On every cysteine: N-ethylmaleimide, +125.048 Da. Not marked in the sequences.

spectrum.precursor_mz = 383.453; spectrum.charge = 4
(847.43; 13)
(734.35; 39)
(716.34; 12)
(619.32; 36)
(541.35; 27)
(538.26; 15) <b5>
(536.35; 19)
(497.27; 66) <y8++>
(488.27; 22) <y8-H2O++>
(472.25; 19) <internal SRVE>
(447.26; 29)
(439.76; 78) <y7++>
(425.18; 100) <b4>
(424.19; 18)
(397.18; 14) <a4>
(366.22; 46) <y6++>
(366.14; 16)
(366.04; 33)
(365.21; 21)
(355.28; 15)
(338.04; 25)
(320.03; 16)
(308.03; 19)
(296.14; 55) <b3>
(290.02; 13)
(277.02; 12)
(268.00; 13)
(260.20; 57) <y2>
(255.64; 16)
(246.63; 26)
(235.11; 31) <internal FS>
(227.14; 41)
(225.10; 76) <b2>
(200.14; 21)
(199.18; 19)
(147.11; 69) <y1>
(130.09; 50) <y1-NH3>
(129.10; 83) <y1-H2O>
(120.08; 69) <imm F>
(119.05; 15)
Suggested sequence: SHAEIDFSRVEIK, probability 0.99
Formula: C67H107N19O22
Calculated monoisotopic mass: 1529.7838 Da
Intensity explained: 62%
Cleavages seen: 8 of 12
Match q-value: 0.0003
Order taken from the database: S1-H2, S8-E11

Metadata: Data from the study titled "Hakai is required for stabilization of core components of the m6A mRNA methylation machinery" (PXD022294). The sample originates from Drosophila melanogaster. Sample conditions: strain: S2R+; material: cells; genotype: control knockdown (lacZ dsRNA). The digest was prepared with trypsin. Peptides were fragmented with HCD and the spectra were recorded on Q Exactive Plus.